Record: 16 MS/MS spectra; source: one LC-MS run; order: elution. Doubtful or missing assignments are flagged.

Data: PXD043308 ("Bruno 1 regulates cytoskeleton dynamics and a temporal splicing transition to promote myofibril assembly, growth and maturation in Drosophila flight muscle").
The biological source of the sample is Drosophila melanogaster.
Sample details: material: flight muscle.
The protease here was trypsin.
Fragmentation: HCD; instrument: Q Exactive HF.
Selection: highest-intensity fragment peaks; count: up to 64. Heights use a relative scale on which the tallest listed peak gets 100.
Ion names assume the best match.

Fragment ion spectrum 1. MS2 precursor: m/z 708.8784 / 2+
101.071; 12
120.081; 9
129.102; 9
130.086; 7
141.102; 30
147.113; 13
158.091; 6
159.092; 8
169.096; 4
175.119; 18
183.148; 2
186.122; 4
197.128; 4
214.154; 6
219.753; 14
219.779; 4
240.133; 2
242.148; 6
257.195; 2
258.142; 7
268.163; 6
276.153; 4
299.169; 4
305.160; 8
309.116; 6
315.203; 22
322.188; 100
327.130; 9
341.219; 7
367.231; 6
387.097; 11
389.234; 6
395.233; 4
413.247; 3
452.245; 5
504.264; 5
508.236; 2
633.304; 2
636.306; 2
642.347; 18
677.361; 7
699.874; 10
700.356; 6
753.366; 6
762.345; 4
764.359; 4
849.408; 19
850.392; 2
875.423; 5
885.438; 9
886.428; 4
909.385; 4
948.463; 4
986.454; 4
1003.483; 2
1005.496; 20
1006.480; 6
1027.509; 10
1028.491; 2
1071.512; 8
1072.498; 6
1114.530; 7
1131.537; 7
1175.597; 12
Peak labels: [(1005.496, "y9"), (849.408, "y7"), (175.119, "y1"), (101.071, "a1"), (1175.597, "y11"), (699.874, "prec-H2O++"), (341.219, "LGIG internal"), (677.361, "y5"), (214.154, "a2"), (700.356, "prec-NH3++"), (158.091, "y1-NH3"), (242.148, "b2"), (452.245, "b5-NH3"), (299.169, "b3"), (395.233, "b4-NH3"), (948.463, "y8")]
Sequence: QLGIGVGDTTK[Carbamidomethyl]DR [0.70]

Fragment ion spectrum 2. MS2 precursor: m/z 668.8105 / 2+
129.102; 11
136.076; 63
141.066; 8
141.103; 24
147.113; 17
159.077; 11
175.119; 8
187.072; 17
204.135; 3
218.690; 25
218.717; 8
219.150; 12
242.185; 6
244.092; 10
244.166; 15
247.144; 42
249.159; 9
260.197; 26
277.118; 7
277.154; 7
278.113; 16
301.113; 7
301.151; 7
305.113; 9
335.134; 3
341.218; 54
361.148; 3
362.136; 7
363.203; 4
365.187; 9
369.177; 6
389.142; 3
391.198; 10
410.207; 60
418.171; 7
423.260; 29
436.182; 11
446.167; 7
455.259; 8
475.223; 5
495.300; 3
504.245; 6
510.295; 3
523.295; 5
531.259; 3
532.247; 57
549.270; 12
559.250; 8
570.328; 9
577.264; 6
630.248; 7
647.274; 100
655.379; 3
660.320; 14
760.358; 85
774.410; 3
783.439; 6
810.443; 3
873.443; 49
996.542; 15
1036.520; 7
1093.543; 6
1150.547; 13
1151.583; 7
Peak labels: [(647.274, "y6"), (760.358, "y7"), (136.076, "immonium Y"), (532.247, "y5"), (873.443, "y8"), (187.072, "b2"), (278.113, "GGY internal"), (1150.547, "y11"), (549.270, "a6"), (159.077, "a2"), (244.092, "b3"), (391.198, "GGYL internal"), (249.159, "YL-CO internal"), (559.250, "b6-H2O"), (175.119, "y1"), (277.154, "YL internal"), (301.113, "b4"), (630.248, "y6-NH3"), (446.167, "b5-H2O"), (577.264, "b6"), (475.223, "y4")]
Sequence: GEGGYLIN[Deamidated]GNGER [0.99]
Mass error: +0.7 ppm
Cleavages seen: 9 of 12

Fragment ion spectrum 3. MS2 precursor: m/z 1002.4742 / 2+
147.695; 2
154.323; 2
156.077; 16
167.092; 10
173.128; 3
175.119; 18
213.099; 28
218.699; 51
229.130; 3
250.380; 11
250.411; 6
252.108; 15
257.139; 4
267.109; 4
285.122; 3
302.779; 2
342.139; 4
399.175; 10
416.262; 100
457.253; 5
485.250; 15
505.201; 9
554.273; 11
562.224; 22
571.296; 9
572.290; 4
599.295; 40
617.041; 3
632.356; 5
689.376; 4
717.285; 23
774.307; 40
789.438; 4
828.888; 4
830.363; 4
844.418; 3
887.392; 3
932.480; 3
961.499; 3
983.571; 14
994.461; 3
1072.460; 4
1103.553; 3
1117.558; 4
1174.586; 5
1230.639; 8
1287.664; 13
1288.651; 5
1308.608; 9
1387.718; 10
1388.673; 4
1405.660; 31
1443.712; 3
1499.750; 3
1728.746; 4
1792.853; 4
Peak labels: [(774.307, "y6"), (599.295, "b5"), (1405.660, "y12"), (213.099, "y1"), (562.224, "y4"), (485.250, "b4"), (399.175, "FHN internal"), (571.296, "a5"), (1308.608, "y11"), (505.201, "y3"), (1230.639, "b11"), (457.253, "a4"), (632.356, "PHVNAL internal"), (1117.558, "b10"), (828.888, "y14++"), (342.139, "y2"), (1072.460, "y9"), (932.480, "b8"), (173.128, "a2"), (887.392, "y7"), (1499.750, "b14")]
Sequence: SLFHNPHVNALPDGYEH[Carbamidomethyl] [0.30] / SLFHNPHVNALPDGYE[Carbamidomethyl]H [0.15] / SLFHNPHVNALPD[Carbamidomethyl]GYEH [0.05]
Too few site-determining ions to place the modification firmly.

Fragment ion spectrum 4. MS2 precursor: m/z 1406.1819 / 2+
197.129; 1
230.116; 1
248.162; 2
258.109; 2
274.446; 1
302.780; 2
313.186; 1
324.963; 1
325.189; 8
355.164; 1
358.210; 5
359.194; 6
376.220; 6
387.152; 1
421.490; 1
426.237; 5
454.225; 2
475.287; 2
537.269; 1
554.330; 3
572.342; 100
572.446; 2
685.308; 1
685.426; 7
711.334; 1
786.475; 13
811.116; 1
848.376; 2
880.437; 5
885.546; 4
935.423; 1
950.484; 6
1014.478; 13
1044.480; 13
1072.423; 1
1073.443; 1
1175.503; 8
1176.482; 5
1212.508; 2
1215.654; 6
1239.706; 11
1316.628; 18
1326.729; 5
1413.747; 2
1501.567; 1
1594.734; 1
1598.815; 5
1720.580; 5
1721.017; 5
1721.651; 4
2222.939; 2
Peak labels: [(572.342, "y5"), (786.475, "y7"), (1239.706, "y11"), (325.189, "PVQ internal"), (685.426, "y6"), (376.220, "y3"), (359.194, "y3-NH3"), (426.237, "PVQT internal"), (1598.815, "y15"), (358.210, "y3-H2O"), (1326.729, "y12"), (885.546, "y8"), (554.330, "y5-H2O"), (1413.747, "y13"), (258.109, "QE internal"), (848.376, "b8"), (1212.508, "b11"), (475.287, "y4"), (248.162, "y2"), (230.116, "QT internal"), (685.308, "b7"), (355.164, "PQE internal"), (935.423, "b9"), (313.186, "b3"), (387.152, "QEE internal"), (197.129, "PV internal")]
Sequence: AIQEEGGYSNYGQSSPQEVTIPVQTK isolated at M+1 [0.99]
Cleavages seen: 15 of 25

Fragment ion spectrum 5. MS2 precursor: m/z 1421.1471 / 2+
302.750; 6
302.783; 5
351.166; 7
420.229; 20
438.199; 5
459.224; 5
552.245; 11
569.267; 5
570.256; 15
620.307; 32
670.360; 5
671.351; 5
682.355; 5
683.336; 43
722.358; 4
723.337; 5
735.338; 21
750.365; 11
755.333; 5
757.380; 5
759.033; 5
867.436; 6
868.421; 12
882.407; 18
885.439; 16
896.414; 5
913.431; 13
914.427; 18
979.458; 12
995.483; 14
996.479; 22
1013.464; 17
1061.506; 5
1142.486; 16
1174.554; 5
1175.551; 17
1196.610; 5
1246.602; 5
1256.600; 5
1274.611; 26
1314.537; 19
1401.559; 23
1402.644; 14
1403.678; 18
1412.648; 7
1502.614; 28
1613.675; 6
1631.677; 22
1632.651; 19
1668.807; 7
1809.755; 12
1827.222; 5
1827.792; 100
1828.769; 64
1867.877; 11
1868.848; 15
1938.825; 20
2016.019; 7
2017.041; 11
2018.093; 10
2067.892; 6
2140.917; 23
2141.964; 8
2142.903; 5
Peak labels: [(1827.792, "y16"), (683.336, "b7-NH3"), (620.307, "y5"), (1502.614, "y13"), (2140.917, "y19"), (1401.559, "y12"), (1631.677, "y14"), (996.479, "b10-NH3"), (735.338, "y6"), (1938.825, "y17-NH3"), (420.229, "y3"), (1314.537, "y11"), (882.407, "y7"), (885.439, "b9"), (1142.486, "y9"), (570.256, "b6-NH3"), (995.483, "b10-H2O"), (1809.755, "y16-H2O"), (868.421, "b9-NH3"), (867.436, "b9-H2O"), (1613.675, "y14-H2O"), (757.380, "b8"), (682.355, "b7-H2O"), (569.267, "b6-H2O")]
Sequence: QLSGSNLGQQPVETSGDEMFDAEC[Carbamidomethyl]LK isolated at M+1 [0.99]
Cleavages seen: 13 of 25

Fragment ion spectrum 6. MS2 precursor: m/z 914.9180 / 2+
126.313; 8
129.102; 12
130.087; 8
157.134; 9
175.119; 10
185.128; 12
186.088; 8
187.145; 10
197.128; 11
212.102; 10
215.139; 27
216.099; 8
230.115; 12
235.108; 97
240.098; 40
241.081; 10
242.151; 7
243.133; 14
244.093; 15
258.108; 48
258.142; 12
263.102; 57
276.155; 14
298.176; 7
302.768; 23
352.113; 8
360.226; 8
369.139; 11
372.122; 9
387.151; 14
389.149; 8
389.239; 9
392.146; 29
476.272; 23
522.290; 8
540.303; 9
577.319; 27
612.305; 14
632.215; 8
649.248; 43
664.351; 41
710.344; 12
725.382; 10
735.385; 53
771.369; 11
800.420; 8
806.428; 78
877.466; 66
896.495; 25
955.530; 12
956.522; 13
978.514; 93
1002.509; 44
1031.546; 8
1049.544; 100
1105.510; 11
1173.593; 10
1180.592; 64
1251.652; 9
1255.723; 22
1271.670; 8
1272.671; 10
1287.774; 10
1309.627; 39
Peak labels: [(1049.544, "y11"), (235.108, "a2"), (978.514, "y10"), (806.428, "y8"), (877.466, "y9"), (1180.592, "y12"), (263.102, "b2"), (735.385, "y7"), (258.108, "EQ internal"), (649.248, "b5"), (664.351, "y6"), (240.098, "EQ-H2O internal"), (1309.627, "y13"), (392.146, "b3"), (577.319, "y5"), (215.139, "LE-CO internal"), (476.272, "y4"), (243.133, "LE internal"), (276.155, "y2"), (387.151, "EQE internal"), (129.102, "y1-H2O"), (710.344, "y14-H2O++"), (258.142, "y2-H2O"), (230.115, "AAS internal"), (369.139, "EQE-H2O internal"), (212.102, "AAS-H2O internal"), (389.239, "y3"), (1031.546, "y11-H2O"), (389.149, "QEM internal"), (632.215, "b5-NH3"), (130.087, "y1-NH3")]
Sequence: DFEQEMATAAASTSLEK [0.99]
Mass error: +1.0 ppm
Cleavages seen: 14 of 16

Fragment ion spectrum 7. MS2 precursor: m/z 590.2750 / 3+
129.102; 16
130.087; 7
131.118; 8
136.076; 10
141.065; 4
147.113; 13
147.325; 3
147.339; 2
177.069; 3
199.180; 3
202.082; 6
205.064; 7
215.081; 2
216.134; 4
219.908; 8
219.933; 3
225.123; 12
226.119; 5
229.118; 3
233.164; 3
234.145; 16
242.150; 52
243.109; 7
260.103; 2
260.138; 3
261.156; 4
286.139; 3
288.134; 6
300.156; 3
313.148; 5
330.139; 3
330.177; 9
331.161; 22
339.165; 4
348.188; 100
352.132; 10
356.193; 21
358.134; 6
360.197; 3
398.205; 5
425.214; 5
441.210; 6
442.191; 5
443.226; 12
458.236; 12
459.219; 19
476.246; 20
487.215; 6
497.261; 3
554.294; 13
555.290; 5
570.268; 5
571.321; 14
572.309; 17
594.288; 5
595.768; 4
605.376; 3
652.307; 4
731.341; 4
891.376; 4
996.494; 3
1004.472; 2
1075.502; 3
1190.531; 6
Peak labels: [(129.102, "y1-H2O"), (147.113, "y1"), (352.132, "b3"), (130.087, "y1-NH3"), (205.064, "b2"), (288.134, "b3-CH4SO"), (1190.531, "y10"), (594.288, "y5"), (731.341, "y6"), (652.307, "y11++"), (595.768, "y10++"), (891.376, "y7"), (141.065, "b2-CH4SO"), (261.156, "y2"), (177.069, "a2"), (1075.502, "y9"), (1004.472, "y8")]
Sequence: M[Oxidation]GFLIDALC[Carbamidomethyl]HFDANK isolated at M+1 [0.90]
Cleavages seen: 11 of 14

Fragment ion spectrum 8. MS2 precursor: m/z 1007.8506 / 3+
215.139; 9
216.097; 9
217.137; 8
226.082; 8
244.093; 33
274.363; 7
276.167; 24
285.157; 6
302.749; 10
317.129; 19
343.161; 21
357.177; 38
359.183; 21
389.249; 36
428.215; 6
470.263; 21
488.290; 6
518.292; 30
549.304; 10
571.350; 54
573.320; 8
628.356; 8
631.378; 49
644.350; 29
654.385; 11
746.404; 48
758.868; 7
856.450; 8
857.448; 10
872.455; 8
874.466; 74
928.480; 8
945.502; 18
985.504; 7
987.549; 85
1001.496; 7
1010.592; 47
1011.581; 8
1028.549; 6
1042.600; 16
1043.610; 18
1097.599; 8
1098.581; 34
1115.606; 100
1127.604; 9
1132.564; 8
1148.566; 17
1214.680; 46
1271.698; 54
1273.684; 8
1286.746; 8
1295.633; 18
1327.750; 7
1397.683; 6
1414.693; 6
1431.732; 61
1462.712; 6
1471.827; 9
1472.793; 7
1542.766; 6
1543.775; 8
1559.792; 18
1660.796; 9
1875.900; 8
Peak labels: [(1115.606, "y9"), (987.549, "y8"), (874.466, "y7"), (1431.732, "y12"), (1271.698, "y11"), (631.378, "y5"), (746.404, "y6"), (1214.680, "y10"), (357.177, "LNE internal"), (389.249, "y3"), (1098.581, "y9-NH3"), (244.093, "NE internal"), (518.292, "y4"), (276.167, "y2"), (470.263, "b4"), (317.129, "C[Carbamidomethyl]GV internal"), (945.502, "b8"), (1559.792, "y13"), (654.385, "b6"), (549.304, "y9-H2O++"), (857.448, "y7-NH3"), (216.097, "NT internal"), (1127.604, "b10-H2O"), (215.139, "LT internal"), (872.455, "y15-H2O++"), (856.450, "y7-H2O"), (1875.900, "y16"), (928.480, "b8-NH3"), (226.082, "NE-H2O internal"), (1097.599, "y9-H2O"), (1543.775, "y13-NH3 M+1"), (1001.496, "prec-H2O+++"), (1028.549, "b9-H2O"), (1414.693, "y12-NH3"), (1542.766, "y13-NH3"), (285.157, "GVQ internal"), (1397.683, "y24++"), (428.215, "NELA internal")]
Sequence: LLNELAQYTVNTTQC[Carbamidomethyl]GVQLQDLELTR isolated at M+1 [0.95]
Cleavages seen: 17 of 25

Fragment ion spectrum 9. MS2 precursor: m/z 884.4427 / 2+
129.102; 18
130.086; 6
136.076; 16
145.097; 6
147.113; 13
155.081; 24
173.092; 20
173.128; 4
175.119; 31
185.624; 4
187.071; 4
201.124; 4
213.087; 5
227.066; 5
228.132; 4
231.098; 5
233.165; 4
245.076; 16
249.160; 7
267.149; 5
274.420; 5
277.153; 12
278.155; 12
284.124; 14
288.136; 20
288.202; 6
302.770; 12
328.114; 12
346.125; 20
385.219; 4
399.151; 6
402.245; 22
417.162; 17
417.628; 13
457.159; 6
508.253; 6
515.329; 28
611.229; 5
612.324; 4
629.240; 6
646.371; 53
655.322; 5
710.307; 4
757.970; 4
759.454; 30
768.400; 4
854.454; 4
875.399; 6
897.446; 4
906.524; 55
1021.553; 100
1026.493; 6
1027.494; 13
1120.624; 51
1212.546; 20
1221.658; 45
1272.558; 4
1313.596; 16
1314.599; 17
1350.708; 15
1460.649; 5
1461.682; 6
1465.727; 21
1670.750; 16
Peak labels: [(1021.553, "y8"), (906.524, "y7"), (646.371, "y5"), (1120.624, "y9"), (1221.658, "y10"), (175.119, "y1"), (759.454, "y6"), (515.329, "y4"), (155.081, "b2-H2O"), (402.245, "y3"), (1465.727, "y12"), (173.092, "b2"), (346.125, "TED internal"), (417.162, "b4"), (245.076, "ED internal"), (1350.708, "y11"), (284.124, "b3-H2O"), (328.114, "TED-H2O internal"), (145.097, "a2"), (629.240, "b6-H2O"), (288.202, "y2"), (399.151, "b4-H2O"), (227.066, "ED-H2O internal"), (213.087, "TE-H2O internal"), (231.098, "TE internal"), (201.124, "TV internal"), (385.219, "y3-NH3"), (173.128, "TV-CO internal")]
Sequence: ATEDETVDFIMLNLR isolated at M+1 [0.99]
Cleavages seen: 13 of 14

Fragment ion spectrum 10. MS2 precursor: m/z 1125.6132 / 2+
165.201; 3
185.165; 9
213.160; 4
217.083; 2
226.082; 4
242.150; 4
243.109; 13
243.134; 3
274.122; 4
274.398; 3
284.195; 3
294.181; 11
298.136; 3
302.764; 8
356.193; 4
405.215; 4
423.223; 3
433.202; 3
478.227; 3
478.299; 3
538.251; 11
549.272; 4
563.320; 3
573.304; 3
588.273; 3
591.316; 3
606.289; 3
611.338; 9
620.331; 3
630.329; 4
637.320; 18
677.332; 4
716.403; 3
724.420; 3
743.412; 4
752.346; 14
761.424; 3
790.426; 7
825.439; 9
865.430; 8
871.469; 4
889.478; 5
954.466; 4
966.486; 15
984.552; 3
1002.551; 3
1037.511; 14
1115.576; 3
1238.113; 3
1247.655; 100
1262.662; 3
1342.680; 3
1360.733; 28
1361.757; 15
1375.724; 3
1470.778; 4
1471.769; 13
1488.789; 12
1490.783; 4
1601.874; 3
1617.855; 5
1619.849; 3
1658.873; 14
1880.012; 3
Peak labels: [(1247.655, "y11"), (1360.733, "y12"), (637.320, "y5"), (966.486, "y8"), (1037.511, "y9"), (752.346, "y6"), (1471.769, "y13-NH3"), (1488.789, "y13"), (538.251, "y4"), (294.181, "y2"), (611.338, "PLATLD internal"), (185.165, "a2"), (865.430, "y7"), (889.478, "b9"), (242.150, "LQ internal"), (1470.778, "y13-H2O"), (871.469, "b9-H2O"), (213.160, "b2"), (743.412, "b8-H2O"), (405.215, "y3-H2O"), (630.329, "b7-H2O"), (1601.874, "y14"), (1002.551, "b10"), (563.320, "a6"), (423.223, "y3"), (591.316, "b6"), (284.195, "b3"), (984.552, "b10-H2O"), (761.424, "b8"), (573.304, "b6-H2O")]
Sequence: LVASGYGLQLPLATLDVDEFK isolated at M+1 [0.99]
Cleavages seen: 15 of 20

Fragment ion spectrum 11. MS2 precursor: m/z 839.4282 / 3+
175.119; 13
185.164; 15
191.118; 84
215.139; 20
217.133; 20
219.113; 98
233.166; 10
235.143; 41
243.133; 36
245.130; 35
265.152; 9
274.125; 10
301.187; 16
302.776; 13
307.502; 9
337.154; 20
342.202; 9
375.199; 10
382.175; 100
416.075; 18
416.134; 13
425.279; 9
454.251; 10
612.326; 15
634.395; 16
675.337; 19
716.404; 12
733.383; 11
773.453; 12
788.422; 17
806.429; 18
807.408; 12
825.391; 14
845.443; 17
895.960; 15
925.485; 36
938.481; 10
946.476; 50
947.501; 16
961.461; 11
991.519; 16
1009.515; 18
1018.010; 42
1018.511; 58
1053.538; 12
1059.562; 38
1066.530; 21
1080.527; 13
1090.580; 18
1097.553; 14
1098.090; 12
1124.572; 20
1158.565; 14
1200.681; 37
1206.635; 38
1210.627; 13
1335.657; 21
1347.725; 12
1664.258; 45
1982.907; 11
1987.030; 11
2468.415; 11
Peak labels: [(382.175, "b3"), (219.113, "b2"), (191.118, "a2"), (1018.511, "y17++ M+1"), (1018.010, "y17++"), (1009.515, "y17-NH3++"), (806.429, "y7"), (788.422, "y7-H2O"), (634.395, "y5"), (895.960, "y15++"), (1097.553, "y9"), (1080.527, "y9-NH3"), (1210.627, "y10"), (1347.725, "y11"), (375.199, "FNL internal")]
Sequence: AFYVPFLTDNHIQYGDFNLLK isolated at M+1 [0.90]
Cleavages seen: 9 of 20

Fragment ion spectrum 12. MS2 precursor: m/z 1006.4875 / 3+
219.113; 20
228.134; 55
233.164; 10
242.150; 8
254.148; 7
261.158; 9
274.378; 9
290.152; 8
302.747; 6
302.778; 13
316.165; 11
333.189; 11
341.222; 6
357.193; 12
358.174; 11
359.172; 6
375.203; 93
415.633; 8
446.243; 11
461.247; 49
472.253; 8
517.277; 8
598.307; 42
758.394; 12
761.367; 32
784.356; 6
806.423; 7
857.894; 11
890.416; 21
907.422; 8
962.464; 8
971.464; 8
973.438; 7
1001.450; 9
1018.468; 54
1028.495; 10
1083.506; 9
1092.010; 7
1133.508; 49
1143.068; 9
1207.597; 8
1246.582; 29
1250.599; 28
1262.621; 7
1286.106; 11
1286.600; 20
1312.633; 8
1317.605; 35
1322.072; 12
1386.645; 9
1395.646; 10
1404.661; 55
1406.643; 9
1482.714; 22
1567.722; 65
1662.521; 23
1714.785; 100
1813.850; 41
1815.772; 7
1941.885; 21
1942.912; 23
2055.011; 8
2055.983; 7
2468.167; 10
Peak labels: [(1714.785, "y15"), (375.203, "b3"), (1567.722, "y14"), (1404.661, "y13"), (228.134, "b2"), (1018.468, "y9"), (1133.508, "y10"), (461.247, "y5"), (598.307, "y6"), (1813.850, "y16"), (1317.605, "y12"), (761.367, "y7"), (1246.582, "y11"), (1250.599, "y22++"), (1941.885, "y17"), (890.416, "y8"), (219.113, "FA internal"), (1286.600, "y23++ M+1"), (357.193, "b3-H2O"), (857.894, "y15++"), (316.165, "y3-NH3"), (446.243, "b4"), (333.189, "y3"), (1286.106, "y23++"), (358.174, "b3-NH3"), (233.164, "LF-CO internal"), (1001.450, "y9-NH3"), (261.158, "LF internal"), (1083.506, "y19-NH3++"), (1386.645, "y13-H2O"), (242.150, "QL internal"), (290.152, "FAA internal"), (971.464, "y17++"), (517.277, "b5"), (1312.633, "y24-H2O++"), (962.464, "b9"), (907.422, "y16++"), (2055.011, "y18"), (1092.010, "y19++"), (784.356, "y14++")]
Sequence: NLFAASETQLQVFYSALDQEYHGASAR isolated at M+1 [0.98]
Cleavages seen: 20 of 26

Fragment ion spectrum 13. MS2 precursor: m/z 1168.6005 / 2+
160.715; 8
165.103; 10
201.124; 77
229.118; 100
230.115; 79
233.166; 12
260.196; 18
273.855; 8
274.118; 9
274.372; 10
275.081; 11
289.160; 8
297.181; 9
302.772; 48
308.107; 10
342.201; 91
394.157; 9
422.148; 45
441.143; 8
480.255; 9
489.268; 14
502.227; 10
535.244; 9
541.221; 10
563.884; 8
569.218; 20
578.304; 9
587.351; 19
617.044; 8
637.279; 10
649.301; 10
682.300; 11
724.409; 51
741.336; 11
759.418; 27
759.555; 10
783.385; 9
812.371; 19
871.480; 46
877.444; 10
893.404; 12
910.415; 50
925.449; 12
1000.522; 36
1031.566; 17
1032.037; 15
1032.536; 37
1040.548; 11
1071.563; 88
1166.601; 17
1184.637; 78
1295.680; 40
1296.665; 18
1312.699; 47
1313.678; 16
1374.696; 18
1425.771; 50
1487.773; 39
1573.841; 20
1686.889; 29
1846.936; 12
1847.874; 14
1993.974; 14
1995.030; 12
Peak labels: [(229.118, "b2"), (342.201, "b3"), (1071.563, "y9"), (1184.637, "y10"), (201.124, "a2"), (724.409, "y6"), (1425.771, "y12"), (910.415, "b7"), (1312.699, "y11"), (871.480, "y7"), (422.148, "FC[Carbamidomethyl]N internal"), (1295.680, "y11-NH3"), (1000.522, "y8"), (1686.889, "y14"), (569.218, "FC[Carbamidomethyl]NF internal"), (587.351, "y5"), (260.196, "y2"), (489.268, "b4"), (1993.974, "y16"), (1846.936, "y15"), (275.081, "C[Carbamidomethyl]N internal"), (308.107, "FC[Carbamidomethyl] internal"), (649.301, "b5")]
Sequence: DIIFC[Carbamidomethyl]NFLQIAEFHNNVLK isolated at M+1 [0.99]
Cleavages seen: 13 of 18

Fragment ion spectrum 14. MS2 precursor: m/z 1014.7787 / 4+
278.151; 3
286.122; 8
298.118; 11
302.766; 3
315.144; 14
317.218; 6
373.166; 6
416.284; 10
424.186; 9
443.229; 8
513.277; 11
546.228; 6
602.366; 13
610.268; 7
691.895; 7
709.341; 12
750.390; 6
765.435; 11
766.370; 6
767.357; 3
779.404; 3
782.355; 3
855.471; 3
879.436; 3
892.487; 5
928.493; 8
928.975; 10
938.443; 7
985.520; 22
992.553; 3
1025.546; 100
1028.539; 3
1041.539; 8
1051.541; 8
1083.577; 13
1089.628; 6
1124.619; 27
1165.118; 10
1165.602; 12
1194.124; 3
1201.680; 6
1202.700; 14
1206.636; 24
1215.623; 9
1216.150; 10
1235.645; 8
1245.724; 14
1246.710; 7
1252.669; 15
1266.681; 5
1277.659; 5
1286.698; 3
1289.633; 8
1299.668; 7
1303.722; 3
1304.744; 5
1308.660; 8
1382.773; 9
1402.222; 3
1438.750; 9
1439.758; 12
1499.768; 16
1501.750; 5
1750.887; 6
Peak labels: [(1025.546, "y8"), (1124.619, "y9"), (1206.636, "b22-H2O++"), (985.520, "b18++"), (1499.768, "b14"), (1252.669, "y10"), (315.144, "WQ internal"), (602.366, "y5"), (1083.577, "b20++"), (1439.758, "y11 M+1"), (765.435, "y6"), (513.277, "y8++"), (1165.118, "b21++"), (928.975, "b17++"), (416.284, "y4"), (1215.623, "b22++"), (1438.750, "y11"), (424.186, "PYY internal"), (1289.633, "b12"), (1235.645, "y10-NH3"), (928.493, "y7"), (1051.541, "b10"), (1308.660, "b23++"), (286.122, "b3-H2O"), (1299.668, "b23-H2O++"), (938.443, "b9"), (610.268, "PYYW internal"), (750.390, "b14++"), (373.166, "WW internal"), (317.218, "y3"), (855.471, "b16++")]
Sequence: ATMLESAPHLTHPLPIM[Oxidation]LPVYTWWQVPYYWVGIK isolated at M+2 [0.99]
Cleavages seen: 19 of 33

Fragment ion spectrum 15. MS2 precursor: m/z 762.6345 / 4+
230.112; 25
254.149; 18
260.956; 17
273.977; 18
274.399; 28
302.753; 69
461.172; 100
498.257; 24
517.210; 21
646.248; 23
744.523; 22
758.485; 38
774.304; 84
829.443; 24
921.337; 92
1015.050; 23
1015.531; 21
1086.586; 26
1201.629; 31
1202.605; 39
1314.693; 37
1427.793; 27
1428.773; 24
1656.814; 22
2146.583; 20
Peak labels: [(461.172, "b7++"), (921.337, "b7"), (774.304, "b6"), (1314.693, "y10"), (1201.629, "y9"), (1427.793, "y11"), (1086.586, "y8"), (230.112, "TQ internal"), (498.257, "y3"), (646.248, "b5"), (517.210, "b4"), (1015.531, "y7")]
Sequence: HEYSEQM[Oxidation]VATVVTQLLDALQYLHWR isolated at M+1 [0.85] / HEYSEQM[Oxidation]VATVVTQ[Deamidated]LLDALQYLHWR [0.05]
A deamidated peptide is hard to tell from a heavier isotope of the unmodified one.
Cleavages seen: 10 of 24

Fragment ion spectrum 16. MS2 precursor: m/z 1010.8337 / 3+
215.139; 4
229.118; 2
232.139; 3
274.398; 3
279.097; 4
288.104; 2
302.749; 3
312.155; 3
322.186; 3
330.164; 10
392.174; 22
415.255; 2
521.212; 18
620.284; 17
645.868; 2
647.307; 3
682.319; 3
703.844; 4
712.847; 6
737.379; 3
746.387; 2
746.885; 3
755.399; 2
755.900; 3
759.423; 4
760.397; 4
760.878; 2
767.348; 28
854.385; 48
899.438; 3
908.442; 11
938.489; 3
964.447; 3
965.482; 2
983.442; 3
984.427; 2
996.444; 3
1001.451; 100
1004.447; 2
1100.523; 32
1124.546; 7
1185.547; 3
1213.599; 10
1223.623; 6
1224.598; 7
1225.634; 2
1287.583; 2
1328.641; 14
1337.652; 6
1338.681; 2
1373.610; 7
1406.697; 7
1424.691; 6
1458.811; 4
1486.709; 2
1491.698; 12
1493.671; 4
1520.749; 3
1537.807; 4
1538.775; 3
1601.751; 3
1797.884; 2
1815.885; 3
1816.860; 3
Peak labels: [(1001.451, "y8"), (854.385, "y7"), (1100.523, "y9"), (767.348, "y6"), (392.174, "y3"), (521.212, "y4"), (620.284, "y5"), (1328.641, "y11"), (1491.698, "y12"), (908.442, "b17++"), (330.164, "b3"), (1213.599, "y10"), (1124.546, "b11"), (1406.697, "b14-H2O"), (1424.691, "b14"), (1337.652, "b13"), (1223.623, "b12"), (712.847, "b14++"), (760.397, "b15-H2O++"), (279.097, "YD internal"), (215.139, "b2"), (703.844, "b14-H2O++"), (1537.807, "b15"), (1815.885, "b17"), (232.139, "y2"), (938.489, "b9"), (1520.749, "b15-NH3"), (312.155, "b3-H2O"), (899.438, "b17-H2O++"), (983.442, "y8-H2O"), (760.878, "b15-NH3++"), (984.427, "y8-NH3"), (229.118, "DL internal"), (1797.884, "b17-H2O")]
Sequence: LTDLSTGIHGEVNSLYDLVFSFVEC[Carbamidomethyl]GR isolated at M+2 [0.99]
Cleavages seen: 18 of 26